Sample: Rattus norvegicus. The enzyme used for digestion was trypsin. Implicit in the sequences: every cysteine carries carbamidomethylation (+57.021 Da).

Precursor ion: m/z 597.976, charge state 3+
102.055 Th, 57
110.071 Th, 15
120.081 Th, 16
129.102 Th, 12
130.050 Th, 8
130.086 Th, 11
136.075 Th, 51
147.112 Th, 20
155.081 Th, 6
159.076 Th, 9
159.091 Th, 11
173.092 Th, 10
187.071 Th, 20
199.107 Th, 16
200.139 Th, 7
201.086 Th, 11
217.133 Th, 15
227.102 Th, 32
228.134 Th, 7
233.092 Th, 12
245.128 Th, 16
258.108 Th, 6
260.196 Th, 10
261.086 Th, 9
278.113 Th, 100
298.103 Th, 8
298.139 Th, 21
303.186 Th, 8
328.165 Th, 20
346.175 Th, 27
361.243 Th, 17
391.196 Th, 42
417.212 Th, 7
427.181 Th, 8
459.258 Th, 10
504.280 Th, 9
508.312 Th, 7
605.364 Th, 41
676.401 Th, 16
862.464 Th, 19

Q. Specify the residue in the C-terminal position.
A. Lysine (K)

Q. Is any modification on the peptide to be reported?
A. Nope.

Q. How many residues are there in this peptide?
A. Number of residues: 16.

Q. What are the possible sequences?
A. {"YNILPEAEGEAPFTLK": "99%"}

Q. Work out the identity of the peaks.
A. b2 278.11 | immonium E 102.06 | immonium Y 136.08 | b3 391.20 | y5 605.36 | internal PE 227.10 | internal PFT 346.18 | internal PEA 298.14 | y1 147.11 | internal PFT-H2O 328.17 | internal EG 187.07 | y8 862.46 | y3 361.24 | internal PE-CO 199.11 | y6 676.40 | internal PF 245.13 | immonium F 120.08 | internal PF-CO 217.13 | y1-H2O 129.10 | internal EA 201.09 | y1-NH3 130.09 | internal PFTL 459.26 | internal EA-CO 173.09 | y2 260.20 | b4 504.28 | internal EG-CO 159.08 | b2-NH3 261.09 | y5++ 303.19 | internal PEAE 427.18 | internal NI 228.13 | internal APFT 417.21 | y4 508.31 | internal NI-CO 200.14 | internal AEG 258.11

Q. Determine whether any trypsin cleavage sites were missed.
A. Missed cleavages: none.

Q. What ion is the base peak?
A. m/z 278.113 represents b2, namely the first 2 residues (YN), charge 1+.

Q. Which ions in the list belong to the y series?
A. y1, y2, y3, y4, y5, y6 and y8.